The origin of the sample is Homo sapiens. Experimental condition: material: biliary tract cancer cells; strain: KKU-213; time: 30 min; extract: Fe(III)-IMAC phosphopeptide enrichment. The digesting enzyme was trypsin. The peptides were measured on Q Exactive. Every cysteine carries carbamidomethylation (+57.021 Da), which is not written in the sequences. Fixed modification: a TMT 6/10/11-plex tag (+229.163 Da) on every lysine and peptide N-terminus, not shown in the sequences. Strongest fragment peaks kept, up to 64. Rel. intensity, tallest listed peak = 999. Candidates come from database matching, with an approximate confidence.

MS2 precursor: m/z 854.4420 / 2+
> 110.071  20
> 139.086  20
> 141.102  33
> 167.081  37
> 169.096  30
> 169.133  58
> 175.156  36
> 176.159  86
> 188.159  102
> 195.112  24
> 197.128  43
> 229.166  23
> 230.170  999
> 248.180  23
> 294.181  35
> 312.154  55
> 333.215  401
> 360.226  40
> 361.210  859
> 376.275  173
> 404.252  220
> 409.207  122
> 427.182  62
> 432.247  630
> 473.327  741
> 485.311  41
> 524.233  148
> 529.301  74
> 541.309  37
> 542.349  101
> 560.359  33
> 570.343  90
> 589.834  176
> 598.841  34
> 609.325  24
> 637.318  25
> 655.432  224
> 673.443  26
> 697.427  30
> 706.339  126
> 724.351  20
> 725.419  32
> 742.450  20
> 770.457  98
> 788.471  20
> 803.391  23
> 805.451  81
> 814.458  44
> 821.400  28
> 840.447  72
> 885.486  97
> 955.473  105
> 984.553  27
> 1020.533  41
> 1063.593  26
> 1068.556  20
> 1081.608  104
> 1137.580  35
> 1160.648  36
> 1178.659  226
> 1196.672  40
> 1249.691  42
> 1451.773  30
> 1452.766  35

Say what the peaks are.
cleaved tag 230.170
b1 361.210
y2 473.327
b2 432.247
a1 333.215
y9-H3PO4 1178.659
y4-H3PO4 655.432
a2 404.252
y9-H3PO4^2 589.834
y1 376.275
int. PPVDD 524.233
int. PPVD 409.207
b7 955.473
y8-H3PO4 1081.608
y3-H3PO4 542.349
y5-H3PO4 770.457
y6-H3PO4 885.486
precursor-H3PO4^2 805.451
b3 529.301
b6 840.447
int. PVDD 427.182
int. PV-CO 169.133
int. PVD 312.154
int. PV 197.128
y10-H3PO4 1249.691
y8-H3PO4^2 541.309
b9-H3PO4 1137.580
int. PPV 294.181
int. AP-CO 141.102
b5 725.419
a5 697.427
int. AP 169.096
y7-H3PO4 984.553
int. PPVDDL 637.318
int. PP 195.112
b8 1068.556

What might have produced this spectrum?
MAPPVDDLS(ph)PK (0.99)

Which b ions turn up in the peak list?
b1, b2, b3, b5, b6, b7 and b8.

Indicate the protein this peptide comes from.
PHD finger protein 3 (PHF3, Q92576), residues 1125 to 1135.

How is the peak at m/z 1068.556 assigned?
The ion b8 accounts for m/z 1068.556: the first 8 residues (MAPPVDDL), charge 1+.

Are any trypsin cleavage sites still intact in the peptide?
There are none.